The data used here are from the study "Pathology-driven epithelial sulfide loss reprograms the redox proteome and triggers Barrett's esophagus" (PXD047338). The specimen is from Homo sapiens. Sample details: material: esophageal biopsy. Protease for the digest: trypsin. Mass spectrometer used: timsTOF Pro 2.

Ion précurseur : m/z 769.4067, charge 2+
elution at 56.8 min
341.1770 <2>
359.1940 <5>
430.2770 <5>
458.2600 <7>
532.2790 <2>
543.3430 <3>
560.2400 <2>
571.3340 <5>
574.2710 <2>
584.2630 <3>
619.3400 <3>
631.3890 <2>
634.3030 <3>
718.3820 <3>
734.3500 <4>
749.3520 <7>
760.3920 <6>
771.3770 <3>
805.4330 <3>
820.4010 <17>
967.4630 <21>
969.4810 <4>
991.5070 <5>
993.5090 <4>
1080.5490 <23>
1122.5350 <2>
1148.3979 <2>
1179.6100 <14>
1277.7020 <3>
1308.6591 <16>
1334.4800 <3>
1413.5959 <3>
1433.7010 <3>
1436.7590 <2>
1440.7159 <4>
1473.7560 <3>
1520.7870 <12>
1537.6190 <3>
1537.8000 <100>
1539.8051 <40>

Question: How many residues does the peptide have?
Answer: Number of residues: 14.

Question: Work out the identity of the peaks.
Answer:
634.30,y6
820.40,y8 +SV
967.46,y9 +F
1080.55,y10 +I
1179.61,y11 +V
1308.66,y12 +E
1436.76,y13 +K
359.19,b3 +TKE
458.26,b4 +V
571.33,b5 +I
805.43,b7 +FS
532.28,y10-NH3++
341.18,b3-H2O
543.34,a5
760.39,precursor-H2O++
1537.80,precursor

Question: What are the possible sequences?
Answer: TKEVIFSVEDGSVK
Est. probability: 99%

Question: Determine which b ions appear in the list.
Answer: b3, b4, b5 and b7.